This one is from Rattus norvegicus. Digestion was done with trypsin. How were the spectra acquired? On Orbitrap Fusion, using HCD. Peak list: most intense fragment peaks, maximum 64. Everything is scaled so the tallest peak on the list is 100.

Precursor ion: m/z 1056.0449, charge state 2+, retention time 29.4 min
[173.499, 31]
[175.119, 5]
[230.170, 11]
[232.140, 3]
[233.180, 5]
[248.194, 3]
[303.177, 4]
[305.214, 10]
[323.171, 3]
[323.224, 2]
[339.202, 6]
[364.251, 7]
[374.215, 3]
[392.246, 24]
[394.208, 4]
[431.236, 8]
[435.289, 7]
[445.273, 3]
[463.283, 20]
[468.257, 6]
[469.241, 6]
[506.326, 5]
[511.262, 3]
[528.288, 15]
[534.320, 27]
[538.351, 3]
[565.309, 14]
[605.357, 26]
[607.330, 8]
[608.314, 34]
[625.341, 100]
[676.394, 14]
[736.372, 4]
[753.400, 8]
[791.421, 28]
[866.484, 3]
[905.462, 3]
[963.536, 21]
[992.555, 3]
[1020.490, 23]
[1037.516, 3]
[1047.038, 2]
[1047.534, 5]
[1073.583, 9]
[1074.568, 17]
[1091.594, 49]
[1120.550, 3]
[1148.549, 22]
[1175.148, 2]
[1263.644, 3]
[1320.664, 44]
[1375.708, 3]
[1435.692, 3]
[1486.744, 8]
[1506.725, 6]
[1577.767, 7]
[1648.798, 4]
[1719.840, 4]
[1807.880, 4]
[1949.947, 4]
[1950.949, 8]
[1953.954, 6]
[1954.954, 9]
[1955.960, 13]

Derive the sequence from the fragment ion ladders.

Given a precursor m/z of 1056.0449 and a charge of 2+, the neutral mass equals 2110.075 Da.

y series, read from the C-terminus, beginning at water plus a proton (19.018):
y1 175.119: +156.101 = R
y2 232.140: +57.021 = G
y3 303.177: +71.037 = A
y4 374.215: +71.038 = A
y5 431.236: +57.021 = G
y6 528.288: +97.052 = P
y7 625.341: +97.053 = P
y8 753.400: +128.059 = Q
y9 866.484: +113.084 = L/I
y10 963.536: +97.052 = P
y11 1091.594: +128.058 = Q
y13 1263.644: +172.050 = a gap, perhaps D + G
y14 1320.664: +57.020 = G
y15 1435.692: +115.028 = D
y16 1506.725: +71.033 = A
y17 1577.767: +71.042 = A
y18 1648.798: +71.031 = A
y19 1719.840: +71.042 = A
Between the last y ion and the whole peptide (MH+): 391.24 = S with the terminal +304.21

Beginning at a proton (1.007), read the b ions from the N-terminus:
b1 392.246: +391.239 = S with the terminal +304.21
b2 463.283: +71.037 = A
b3 534.320: +71.037 = A
b4 605.357: +71.037 = A
b5 676.394: +71.037 = A
b6 791.421: +115.027 = D
b? 905.462: +114.041 = possibly N, or G + G
b? 1020.490: +115.028 = D
b? 1148.549: +128.059 = Q
b? 1486.744: +338.195 = a gap, left open

The complement of y 1263.644 lies 57.02 from b 905.462: G

The peptide comes out as [+304.2071]-SAAAADGGDQPLQPPGAAGR, calculated mass 2110.073 Da. The ladders do not distinguish L from I.

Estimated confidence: 99%
Assignments: y1 175.12 | y2 232.14 | y3 303.18 | cleaved tag 305.21 | int. QPP 323.17 | int. QPL 339.20 | a1 364.25 | y4 374.22 | b1 392.25 | int. PPGAA 394.21 | y5 431.24 | a2 435.29 | b2-H2O 445.27 | b2 463.28 | a3 506.33 | y6-NH3 511.26 | y6 528.29 | b3 534.32 | b4 605.36 | y7-NH3 608.31 | y7 625.34 | b5 676.39 | y8-NH3 736.37 | y8 753.40 | b6 791.42 | y9 866.48 | b8 905.46 | y10 963.54 | b9 1020.49 | precursor-H2O 2+ 1047.04 | precursor-NH3 2+ 1047.53 | y11-NH3 1074.57 | y11 1091.59 | a10 1120.55 | b10 1148.55 | y13 1263.64 | y14 1320.66 | y15 1435.69 | b13 1486.74 | y16 1506.73 | y17 1577.77 | y18 1648.80 | y19 1719.84